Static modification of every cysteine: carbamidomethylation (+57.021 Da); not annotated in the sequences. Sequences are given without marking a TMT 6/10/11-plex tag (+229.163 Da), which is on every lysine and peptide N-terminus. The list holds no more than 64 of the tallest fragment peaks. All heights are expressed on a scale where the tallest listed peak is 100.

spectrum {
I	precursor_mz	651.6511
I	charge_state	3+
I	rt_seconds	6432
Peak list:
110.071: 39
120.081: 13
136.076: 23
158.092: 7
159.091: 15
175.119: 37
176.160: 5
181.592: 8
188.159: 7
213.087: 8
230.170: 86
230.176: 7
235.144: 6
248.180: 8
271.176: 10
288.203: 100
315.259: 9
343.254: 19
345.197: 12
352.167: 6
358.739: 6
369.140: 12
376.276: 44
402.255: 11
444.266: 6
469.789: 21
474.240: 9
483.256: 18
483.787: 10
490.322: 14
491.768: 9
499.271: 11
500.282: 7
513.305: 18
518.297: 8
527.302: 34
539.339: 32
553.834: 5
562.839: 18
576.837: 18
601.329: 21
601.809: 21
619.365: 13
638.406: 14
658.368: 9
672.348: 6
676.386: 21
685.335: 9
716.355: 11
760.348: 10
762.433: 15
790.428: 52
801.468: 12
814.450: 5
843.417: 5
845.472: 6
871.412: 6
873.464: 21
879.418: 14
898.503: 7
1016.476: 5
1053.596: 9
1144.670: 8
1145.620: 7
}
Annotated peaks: 175.119 = y1 +R, 288.203 = y2 +I, 500.282 = y4 +PD, 601.329 = y5 +T, 716.355 = y6 +D, 879.418 = y7 +Y, 1016.476 = y8 +H, 343.254 = b1 +L, 490.322 = b2 +F, 619.365 = b3 +E, 676.386 = b4 +G, 790.428 = b5 +N, 158.092 = y1-NH3, 271.176 = y2-NH3, 483.256 = y4-NH3, 873.464 = b6-CH4SO, 315.259 = a1, 762.433 = a5, 213.087 = internal-PD, 110.071 = immonium H, 120.081 = immonium F, 136.076 = immonium Y, 230.170 = tag ion
Best hit: LFEGNM(ox)HYDTPDIR
Confidence: 99%
Calculated monoisotopic mass: 1951.9301 Da
Precursor mass error: +0.7 ppm
Bonds covered: 12 of 13
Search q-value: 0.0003
Neutral mass: 1951.931 Da

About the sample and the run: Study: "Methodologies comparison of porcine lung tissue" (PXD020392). The sample was obtained from Sus scrofa domesticus. Experimental condition: material: lung tissue; tmt mix: control and hydrogen sulfide inhalation lung samples; fraction: fraction 4. Enzyme: trypsin. The spectra come from Orbitrap Fusion Lumos, and fragmentation was by HCD.